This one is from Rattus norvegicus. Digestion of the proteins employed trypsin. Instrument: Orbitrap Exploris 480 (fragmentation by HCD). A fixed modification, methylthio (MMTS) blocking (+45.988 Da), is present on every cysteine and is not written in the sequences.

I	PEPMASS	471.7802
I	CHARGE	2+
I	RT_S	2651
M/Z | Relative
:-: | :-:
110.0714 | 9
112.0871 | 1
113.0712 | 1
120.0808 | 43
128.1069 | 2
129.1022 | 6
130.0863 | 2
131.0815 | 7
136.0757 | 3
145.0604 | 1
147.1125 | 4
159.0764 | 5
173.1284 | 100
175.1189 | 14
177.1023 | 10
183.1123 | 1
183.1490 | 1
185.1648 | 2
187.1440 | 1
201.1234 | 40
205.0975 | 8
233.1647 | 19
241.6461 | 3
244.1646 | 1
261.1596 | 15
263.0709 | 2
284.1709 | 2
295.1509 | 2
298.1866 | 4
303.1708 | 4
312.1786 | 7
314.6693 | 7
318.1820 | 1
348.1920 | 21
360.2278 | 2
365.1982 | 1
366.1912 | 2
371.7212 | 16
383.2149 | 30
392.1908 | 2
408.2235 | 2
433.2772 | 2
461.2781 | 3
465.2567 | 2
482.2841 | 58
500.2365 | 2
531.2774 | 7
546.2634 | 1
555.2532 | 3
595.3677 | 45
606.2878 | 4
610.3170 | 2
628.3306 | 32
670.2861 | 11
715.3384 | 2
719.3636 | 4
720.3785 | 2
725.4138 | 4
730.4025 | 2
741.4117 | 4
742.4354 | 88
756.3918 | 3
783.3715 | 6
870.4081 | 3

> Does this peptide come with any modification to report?
No modification to report.

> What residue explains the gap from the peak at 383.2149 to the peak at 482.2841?
Gap: 99.0692 | Match: valine (V) | Residue mass: 99.0684

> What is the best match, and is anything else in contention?
SIFLVAHR - very high

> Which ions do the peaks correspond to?
175.1189  y1
312.1786  y2
383.2149  y3
482.2841  y4
241.6461  y4(2+)
595.3677  y5
298.1866  y5(2+)
742.4354  y6
371.7212  y6(2+)
201.1234  b2
348.1920  b3
461.2781  b4
295.1509  y2-NH3
366.1912  y3-NH3
465.2567  y4-NH3
725.4138  y6-NH3
183.1123  b2-H2O
173.1284  a2
233.1647  int IF-CO
261.1596  int IF
360.2278  int FLV
110.0714  H immonium
112.0871  R-NH3 immonium
120.0808  F immonium
Probable co-eluting peptide: ASLDM[+15.9949]FNK (2+), giving y1 147.1125, b2 159.0764, y3 408.2235, y5 670.2861, y6 783.3715, y7 870.4081